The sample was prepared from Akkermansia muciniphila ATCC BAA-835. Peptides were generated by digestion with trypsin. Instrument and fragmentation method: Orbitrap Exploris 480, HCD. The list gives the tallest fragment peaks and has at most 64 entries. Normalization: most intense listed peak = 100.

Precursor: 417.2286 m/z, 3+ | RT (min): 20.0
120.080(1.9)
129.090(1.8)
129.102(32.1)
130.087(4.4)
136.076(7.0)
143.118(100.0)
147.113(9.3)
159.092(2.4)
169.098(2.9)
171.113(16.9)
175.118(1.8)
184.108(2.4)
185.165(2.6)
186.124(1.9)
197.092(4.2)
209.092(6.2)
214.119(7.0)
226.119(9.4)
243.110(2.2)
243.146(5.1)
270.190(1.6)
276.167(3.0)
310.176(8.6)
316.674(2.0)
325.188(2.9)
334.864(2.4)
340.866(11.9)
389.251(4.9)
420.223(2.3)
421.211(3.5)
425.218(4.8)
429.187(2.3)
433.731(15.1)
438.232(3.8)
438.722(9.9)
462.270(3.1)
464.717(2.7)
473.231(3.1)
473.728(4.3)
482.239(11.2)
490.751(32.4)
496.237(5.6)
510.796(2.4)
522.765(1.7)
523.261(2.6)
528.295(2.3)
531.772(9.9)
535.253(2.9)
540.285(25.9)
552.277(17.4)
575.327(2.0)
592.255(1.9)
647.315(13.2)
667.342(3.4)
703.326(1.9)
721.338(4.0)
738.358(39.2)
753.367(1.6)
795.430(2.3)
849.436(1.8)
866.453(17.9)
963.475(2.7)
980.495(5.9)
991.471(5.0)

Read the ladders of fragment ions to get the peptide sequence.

For the precursor at m/z 417.2286 in charge state 3+, the neutral mass is 1248.664 Da.

y ladder (C-terminus first), start = water + proton (19.018):
y1 147.113: +128.095 = K
y2 310.176: +163.063 = Y
y3 438.232: +128.056 = Q
y4 552.277: +114.045 = N
y5 738.358: +186.081 = W
y6 866.453: +128.095 = K
y7 980.495: +114.042 = N
The gap from the last y ion to the whole peptide (MH+) is 269.18, which corresponds to a gap consistent with L/I + R

Combined: [269.18]NKWNQYK. These steps give only the mass of each gap.

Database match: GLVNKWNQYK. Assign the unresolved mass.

269.18 Da is GLV, whose residues add up to 269.174.
Calculated mass 1248.662 Da; observed 1248.664 Da.

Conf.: very strong, 99%
Fragment annotation:
147.113 → y1
310.176 → y2
438.232 → y3
552.277 → y4
738.358 → y5
866.453 → y6
433.731 → y6++
980.495 → y7
490.751 → y7++
540.285 → y8++
171.113 → b2
129.102 → y1-H2O
130.087 → y1-NH3
420.223 → y3-H2O
421.211 → y3-NH3
535.253 → y4-NH3
425.218 → y6-NH3++
963.475 → y7-NH3
482.239 → y7-NH3++
531.772 → y8-NH3++
143.118 → a2
186.124 → VN-CO internal
214.119 → VN internal
243.110 → NQ internal
243.146 → NK internal
429.187 → WNQ internal
528.295 → VNKW internal
592.255 → WNQY internal
136.076 → immonium Y
159.092 → immonium W